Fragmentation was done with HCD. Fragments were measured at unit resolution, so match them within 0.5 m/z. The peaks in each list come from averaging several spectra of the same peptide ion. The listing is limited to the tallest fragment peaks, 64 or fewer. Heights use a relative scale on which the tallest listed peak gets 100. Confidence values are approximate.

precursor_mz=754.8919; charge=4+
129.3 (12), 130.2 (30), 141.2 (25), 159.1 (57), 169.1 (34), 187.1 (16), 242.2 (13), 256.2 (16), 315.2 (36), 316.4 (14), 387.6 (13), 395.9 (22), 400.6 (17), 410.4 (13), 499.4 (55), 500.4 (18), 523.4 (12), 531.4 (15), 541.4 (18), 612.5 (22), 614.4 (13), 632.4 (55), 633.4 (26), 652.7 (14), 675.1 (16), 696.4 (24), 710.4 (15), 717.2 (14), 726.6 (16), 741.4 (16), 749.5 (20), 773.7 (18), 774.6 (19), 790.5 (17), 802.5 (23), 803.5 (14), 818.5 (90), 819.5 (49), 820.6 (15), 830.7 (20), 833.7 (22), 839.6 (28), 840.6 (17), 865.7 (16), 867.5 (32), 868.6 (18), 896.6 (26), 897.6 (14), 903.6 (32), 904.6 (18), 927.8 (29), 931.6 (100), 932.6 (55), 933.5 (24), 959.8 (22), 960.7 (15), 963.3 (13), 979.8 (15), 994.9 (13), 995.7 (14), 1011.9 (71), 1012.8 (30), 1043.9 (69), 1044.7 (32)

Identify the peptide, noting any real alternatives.
RVM[Oxidation]QTWLPASTALLEM[Oxidation]M[Oxidation]IFHLPSPAK, probability 0.99

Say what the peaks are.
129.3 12 unassigned
130.2 30 y1-NH3
141.2 25 unassigned
159.1 57 Imm-W
169.1 34 unassigned
187.1 16 unassigned
242.2 13 unassigned
256.2 16 b2
315.2 36 y3
316.4 14 unassigned
387.6 13 unassigned
395.9 22 unassigned
400.6 17 unassigned
410.4 13 unassigned
499.4 55 y5
500.4 18 y5 M+1
523.4 12 unassigned
531.4 15 b4
541.4 18 unassigned
612.5 22 y6
614.4 13 b5-H2O
632.4 55 b5
633.4 26 b5 M+1
652.7 14 y11 2+
675.1 16 unassigned
696.4 24 y19 3+
710.4 15 unassigned
717.2 14 unassigned
726.6 16 unassigned
741.4 16 unassigned
749.5 20 y7
773.7 18 y13 2+
774.6 19 unassigned
790.5 17 unassigned
802.5 23 unassigned
803.5 14 unassigned
818.5 90 b6
819.5 49 b6 M+1
820.6 15 unassigned
830.7 20 unassigned
833.7 22 unassigned
839.6 28 unassigned
840.6 17 unassigned
865.7 16 y15 2+
867.5 32 unassigned
868.6 18 unassigned
896.6 26 y8
897.6 14 y8 M+1
903.6 32 unassigned
904.6 18 unassigned
927.8 29 unassigned
931.6 100 b7
932.6 55 b7 M+1
933.5 24 unassigned
959.8 22 y17 2+
960.7 15 unassigned
963.3 13 unassigned
979.8 15 unassigned
994.9 13 unassigned
995.7 14 unassigned
1011.9 71 unassigned
1012.8 30 unassigned
1043.9 69 y19 2+
1044.7 32 unassigned

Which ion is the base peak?
Ion: b7. m/z: 931.6. Corresponds to the first 7 residues (RVMQTWL), charge 1+.

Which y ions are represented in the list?
y3, y5, y6, y7, y8, y11, y13, y15, y17 and y19.

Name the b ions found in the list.
b2, b4, b5, b6 and b7.